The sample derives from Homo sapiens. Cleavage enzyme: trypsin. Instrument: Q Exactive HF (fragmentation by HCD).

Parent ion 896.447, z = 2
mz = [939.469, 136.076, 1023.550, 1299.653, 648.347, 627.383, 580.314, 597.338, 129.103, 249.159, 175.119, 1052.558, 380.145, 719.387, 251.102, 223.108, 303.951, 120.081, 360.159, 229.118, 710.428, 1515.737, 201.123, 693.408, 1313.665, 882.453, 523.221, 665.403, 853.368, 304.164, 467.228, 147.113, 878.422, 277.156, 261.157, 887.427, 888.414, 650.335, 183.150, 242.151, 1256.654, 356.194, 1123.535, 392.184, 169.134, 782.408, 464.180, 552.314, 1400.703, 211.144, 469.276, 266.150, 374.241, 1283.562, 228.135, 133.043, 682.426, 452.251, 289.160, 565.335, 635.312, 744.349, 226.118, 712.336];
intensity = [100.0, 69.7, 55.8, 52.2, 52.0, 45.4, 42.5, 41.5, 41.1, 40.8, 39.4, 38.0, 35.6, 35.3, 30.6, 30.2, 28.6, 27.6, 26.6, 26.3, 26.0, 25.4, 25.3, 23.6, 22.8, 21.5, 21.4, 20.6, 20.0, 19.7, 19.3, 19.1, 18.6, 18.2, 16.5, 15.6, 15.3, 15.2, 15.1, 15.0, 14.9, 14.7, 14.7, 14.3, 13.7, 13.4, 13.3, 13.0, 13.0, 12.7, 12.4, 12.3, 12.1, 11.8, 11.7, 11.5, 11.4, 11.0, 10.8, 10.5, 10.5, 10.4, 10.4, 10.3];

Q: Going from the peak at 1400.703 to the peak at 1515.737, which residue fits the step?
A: With a residue mass of 115.027, asparagine (N) with deamidation matches the gap of 115.034.

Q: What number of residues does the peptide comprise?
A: Number of residues: 16.

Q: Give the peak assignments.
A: y1 at 175.119, y2 at 289.160, y5 at 648.347, y6 at 719.387, y7 at 882.453, y8 at 939.469, y9 at 1052.558, y11 at 1256.654, y12 at 1313.665, y13 at 1400.703, y14 at 1515.737, b2 at 277.156, b3 at 392.184, a2 at 249.159, prec-H2O²⁺ at 887.427, imm(F) at 120.081, imm(Y) at 136.076

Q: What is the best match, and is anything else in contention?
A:
  YLN[Deamidated]SGGFIGYAPYVNR, probability 0.98

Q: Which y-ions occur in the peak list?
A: y1, y2, y5, y6, y7, y8, y9, y11, y12, y13 and y14.

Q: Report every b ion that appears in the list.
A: b2 and b3.

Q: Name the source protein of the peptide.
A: Procollagen-lysine,2-oxoglutarate 5-dioxygenase 2 (PLOD2, O00469), residues 163 to 178.

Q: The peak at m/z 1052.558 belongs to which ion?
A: The ion at m/z 1052.558 is y9, corresponding to the last 9 residues (IGYAPYVNR), charge 1+.